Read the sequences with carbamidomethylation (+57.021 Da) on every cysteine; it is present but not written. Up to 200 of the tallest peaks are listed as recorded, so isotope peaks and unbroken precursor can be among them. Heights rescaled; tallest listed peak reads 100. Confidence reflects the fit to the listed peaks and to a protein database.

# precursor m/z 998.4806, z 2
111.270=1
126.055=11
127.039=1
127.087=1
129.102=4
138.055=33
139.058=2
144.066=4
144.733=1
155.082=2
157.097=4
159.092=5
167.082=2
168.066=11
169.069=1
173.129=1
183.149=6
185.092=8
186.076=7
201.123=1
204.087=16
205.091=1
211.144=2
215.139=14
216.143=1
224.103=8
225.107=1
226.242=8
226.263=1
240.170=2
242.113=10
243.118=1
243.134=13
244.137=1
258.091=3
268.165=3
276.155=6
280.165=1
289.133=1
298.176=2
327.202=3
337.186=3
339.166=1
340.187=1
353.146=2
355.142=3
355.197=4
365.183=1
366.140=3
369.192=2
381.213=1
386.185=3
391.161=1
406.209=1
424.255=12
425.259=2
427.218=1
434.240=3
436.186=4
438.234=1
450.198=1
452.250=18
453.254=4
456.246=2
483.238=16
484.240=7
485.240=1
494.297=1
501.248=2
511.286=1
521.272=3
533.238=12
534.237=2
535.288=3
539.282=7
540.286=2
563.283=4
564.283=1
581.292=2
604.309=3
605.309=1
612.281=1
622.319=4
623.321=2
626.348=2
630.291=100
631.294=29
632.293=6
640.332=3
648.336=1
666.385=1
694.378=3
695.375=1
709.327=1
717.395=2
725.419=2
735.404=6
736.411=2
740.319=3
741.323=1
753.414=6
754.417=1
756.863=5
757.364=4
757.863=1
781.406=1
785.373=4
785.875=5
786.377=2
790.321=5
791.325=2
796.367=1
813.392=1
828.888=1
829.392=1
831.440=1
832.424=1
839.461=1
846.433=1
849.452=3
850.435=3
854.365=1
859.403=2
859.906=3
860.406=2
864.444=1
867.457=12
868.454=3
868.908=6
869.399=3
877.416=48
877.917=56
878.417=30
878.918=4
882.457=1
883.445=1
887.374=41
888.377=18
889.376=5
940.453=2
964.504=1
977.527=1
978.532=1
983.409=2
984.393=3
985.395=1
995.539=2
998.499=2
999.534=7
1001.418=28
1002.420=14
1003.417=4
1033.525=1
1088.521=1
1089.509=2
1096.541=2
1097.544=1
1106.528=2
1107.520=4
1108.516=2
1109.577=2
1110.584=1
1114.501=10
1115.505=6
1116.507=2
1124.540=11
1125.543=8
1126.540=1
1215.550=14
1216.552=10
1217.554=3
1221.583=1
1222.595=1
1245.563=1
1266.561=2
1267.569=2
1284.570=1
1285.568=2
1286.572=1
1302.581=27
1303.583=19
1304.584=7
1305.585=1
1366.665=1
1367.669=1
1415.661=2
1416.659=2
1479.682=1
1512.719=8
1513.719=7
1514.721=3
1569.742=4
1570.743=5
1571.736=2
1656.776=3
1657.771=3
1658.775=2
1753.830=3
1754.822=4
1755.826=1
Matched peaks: 127.087 is int GP-CO, 155.082 is int GP, 157.097 is int PS-CO, 167.082 is int PS-H2O, 173.129 is int IS-CO, 183.149 is int PI-CO, 185.092 is int PS, 201.123 is int IS, 211.144 is int PI, 215.139 is a2, 216.143 is a2 13C, 224.103 is int PSG-H2O, 225.107 is int PSG-H2O 13C, 242.113 is int PSG, 243.118 is int PSG 13C, 243.134 is b2, 244.137 is b2 13C, 258.091 is int PC, 268.165 is int GPI, 276.155 is y2, 280.165 is int PIS-H2O, 289.133 is int CK, 298.176 is int PIS, 339.166 is int PSGP, 340.187 is b3, 355.142 is int PCP, 355.197 is int SGPI, 386.185 is int PCK, 427.218 is b4, 436.186 is y3, 452.250 is int PSGPI, 453.254 is int PSGPI 13C, 483.238 is int PPCK, 484.240 is int PPCK 13C, 485.240 is int PPCK 13C2, 533.238 is y4, 534.237 is y4 13C, 539.282 is int PSGPIS, 540.286 is int PSGPIS 13C, 563.283 is b6-H2O, 564.283 is b6-H2O 13C, 581.292 is b6, 612.281 is y5-H2O, 626.348 is int PISTIN, 630.291 is y5, 631.294 is y5 13C, 632.293 is y5 13C2, 666.385 is a7, 694.378 is b7, 695.375 is b7 13C, 740.319 is int PCPPCK, 741.323 is int PCPPCK 13C, 753.414 is a8, 754.417 is a8 13C, 756.863 is y13^2, 757.364 is y13^2 13C, 757.863 is y13^2 13C2, 781.406 is b8, 785.373 is y14^2, 785.875 is y14^2 13C, 786.377 is y14^2 13C2, 790.321 is y6, 791.325 is y6 13C, 828.888 is y15^2, 829.392 is y15^2 13C, 864.444 is b9-H2O, 868.908 is y16-NH3^2, 877.416 is y16^2, 877.917 is y16^2 13C, 878.417 is y16^2 13C2, 878.918 is y16^2 13C3, 882.457 is b9, 887.374 is y7, 888.377 is y7 13C, 889.376 is y7 13C2, 977.527 is b10-H2O, 978.532 is b10-H2O 13C, 983.409 is y8-H2O, 984.393 is y8-NH3, 985.395 is y8-NH3 13C, 995.539 is b10, 1001.418 is y8, 1002.420 is y8 13C, 1003.417 is y8 13C2, 1109.577 is b11, 1110.584 is b11 13C, 1114.501 is y9, 1115.505 is y9 13C, 1116.507 is y9 13C2, 1215.550 is y10, 1216.552 is y10 13C, 1217.554 is y10 13C2, 1284.570 is y11-H2O, 1285.568 is y11-H2O 13C, 1286.572 is y11-H2O 13C2, 1302.581 is y11, 1303.583 is y11 13C, 1304.584 is y11 13C2, 1305.585 is y11 13C3, 1366.665 is b13, 1367.669 is b13 13C, 1415.661 is y12, 1416.659 is y12 13C, 1512.719 is y13, 1513.719 is y13 13C, 1514.721 is y13 13C2, 1569.742 is y14, 1570.743 is y14 13C, 1571.736 is y14 13C2, 1656.776 is y15, 1657.771 is y15 13C, 1658.775 is y15 13C2, 1753.830 is y16, 1754.822 is y16 13C, 1755.826 is y16 13C2
Top hit: LEPSGPISTINPCPPCKE - 0.99
Calculated mass: 1994.9441 Da; Precursor error: +1.3 ppm; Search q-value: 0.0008; Observed mass: 1994.947 Da; Order not fixed by the main ion series: L1-E2, K17-E18

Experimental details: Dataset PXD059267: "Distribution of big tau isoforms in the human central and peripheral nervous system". The analysed material came from Homo sapiens. The study maps the distribution of big tau, a longer tau isoform containing exon 4a-long of MAPT, across human central and peripheral nervous tissues by mass spectrometry. These runs analyse tryptic digests of human spinal cord, sciatic nerve and brain tissue to confirm the big tau sequence. Protease for the digest: trypsin. Instrument = Orbitrap Exploris 480; fragmentation = HCD.